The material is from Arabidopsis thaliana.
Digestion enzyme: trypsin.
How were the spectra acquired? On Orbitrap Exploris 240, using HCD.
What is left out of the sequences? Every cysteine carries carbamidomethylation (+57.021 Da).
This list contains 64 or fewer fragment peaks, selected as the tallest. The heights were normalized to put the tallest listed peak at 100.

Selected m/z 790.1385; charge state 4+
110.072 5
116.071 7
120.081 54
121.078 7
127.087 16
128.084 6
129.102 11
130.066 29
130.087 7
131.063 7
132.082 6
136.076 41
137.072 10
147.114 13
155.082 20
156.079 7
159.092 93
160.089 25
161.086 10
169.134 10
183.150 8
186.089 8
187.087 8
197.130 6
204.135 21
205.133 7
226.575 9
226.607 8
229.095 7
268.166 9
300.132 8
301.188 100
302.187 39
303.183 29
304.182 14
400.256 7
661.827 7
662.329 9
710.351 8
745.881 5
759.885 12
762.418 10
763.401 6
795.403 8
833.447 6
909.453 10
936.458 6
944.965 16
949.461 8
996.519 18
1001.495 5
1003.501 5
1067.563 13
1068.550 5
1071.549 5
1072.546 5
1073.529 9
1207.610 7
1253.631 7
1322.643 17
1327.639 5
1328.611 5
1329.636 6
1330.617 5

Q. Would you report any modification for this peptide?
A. No, none.

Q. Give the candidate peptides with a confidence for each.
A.
1. GPIENLFDHLADPVANNAWSYATNFVPGK, probability 0.99

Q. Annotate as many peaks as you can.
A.
- 110.072: imm(H)
- 120.081: imm(F)
- 127.087: a2
- 129.102: y1-H2O
- 130.087: y1-NH3
- 136.076: imm(Y)
- 137.072: b2-H2O
- 147.114: y1
- 155.082: b2
- 159.092: imm(W)
- 169.134: int PV-CO
- 186.089: int AN
- 197.130: int PV
- 204.135: y2
- 229.095: int NN
- 268.166: b3
- 300.132: int ANN
- 301.188: y3
- 400.256: y4
- 661.827: b12 2+
- 662.329: y12-NH3 2+
- 710.351: b13 2+
- 759.885: b14 2+
- 762.418: y7
- 795.403: b15 2+
- 833.447: y8
- 909.453: b17 2+
- 936.458: b18-NH3 2+
- 944.965: b18 2+
- 996.519: y9
- 1207.610: b11
- 1322.643: b12

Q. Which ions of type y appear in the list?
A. y1, y2, y3, y4, y7, y8 and y9.

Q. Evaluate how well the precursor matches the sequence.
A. Error -1.8 ppm vs. calculated m/z 790.1399.

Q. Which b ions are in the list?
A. b2, b3, b11, b12, b13, b14, b15, b17 and b18.

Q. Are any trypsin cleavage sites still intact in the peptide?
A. None were missed.